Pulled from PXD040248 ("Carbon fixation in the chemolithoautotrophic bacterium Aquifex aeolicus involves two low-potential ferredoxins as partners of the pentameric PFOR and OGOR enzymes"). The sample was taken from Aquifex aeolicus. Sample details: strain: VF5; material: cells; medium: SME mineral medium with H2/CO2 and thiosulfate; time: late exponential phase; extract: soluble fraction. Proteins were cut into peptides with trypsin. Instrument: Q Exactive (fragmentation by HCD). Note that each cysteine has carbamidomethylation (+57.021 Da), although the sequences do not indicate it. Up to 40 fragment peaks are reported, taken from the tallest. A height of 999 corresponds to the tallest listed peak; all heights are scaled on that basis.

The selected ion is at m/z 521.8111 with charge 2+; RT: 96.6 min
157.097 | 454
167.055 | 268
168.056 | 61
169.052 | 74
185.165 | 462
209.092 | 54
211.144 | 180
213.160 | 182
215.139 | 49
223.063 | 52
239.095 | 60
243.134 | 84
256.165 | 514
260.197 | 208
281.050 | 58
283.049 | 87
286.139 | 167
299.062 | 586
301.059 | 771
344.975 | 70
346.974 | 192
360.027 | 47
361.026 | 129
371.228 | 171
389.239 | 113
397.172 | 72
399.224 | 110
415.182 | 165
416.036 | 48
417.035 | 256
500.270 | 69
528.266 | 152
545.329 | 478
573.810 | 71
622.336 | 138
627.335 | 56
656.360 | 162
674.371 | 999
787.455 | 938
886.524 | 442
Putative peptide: GVVIEGVEIK
How sure: confident, 99%
Modifications: none
Chemical formula: C47H83N11O15
Calculated monoisotopic mass: 1041.6070 Da
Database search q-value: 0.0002
Residues the ladder does not order: G1-V2, G6-V7, I9-K10
What each peak is: 260.197 is y2, 389.239 is y3, 545.329 is y5, 674.371 is y6, 787.455 is y7, 886.524 is y8, 157.097 is b2, 256.165 is b3, 371.228 is y3-H2O, 656.360 is y6-H2O, 185.165 is int VI-CO, 213.160 is int VI, 215.139 is int IE-CO, 243.134 is int IE, 286.139 is int EGV, 399.224 is int VIEG, 415.182 is int EGVE